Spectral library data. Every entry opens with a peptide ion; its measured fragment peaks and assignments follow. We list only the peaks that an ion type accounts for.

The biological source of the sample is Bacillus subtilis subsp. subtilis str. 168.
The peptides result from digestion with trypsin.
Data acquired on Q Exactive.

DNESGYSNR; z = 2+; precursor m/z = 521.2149
102.0557	15	Imm-E
136.0759	63	Imm-Y
175.1190	24	y1
202.0829	20	a2
212.0674	17	b2-H2O
213.0509	37	b2-NH3
230.0770	67	b2
289.1606	14	y2
342.0936	12	b3-NH3
359.1189	13	b3
376.1928	27	y3
539.2572	22	y4
596.2792	89	y5
683.3118	100	y6
812.3564	38	y7
Confidence: high

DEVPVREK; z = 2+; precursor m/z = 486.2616
102.0557	1	Imm-E
129.1023	4	y1-H2O
130.0867	2	y1-NH3
147.1131	3	y1
217.0821	39	a2
245.0769	92	b2
344.1461	2	b3
353.2296	2	int(PVR)
364.2277	1	y6^2
432.2579	2	y3
482.2721	1	int(PVRE)
531.3273	2	y4
610.3665	2	y5-H2O
611.3524	3	y5-NH3
628.3784	100	y5
727.4475	8	y6
Confidence: high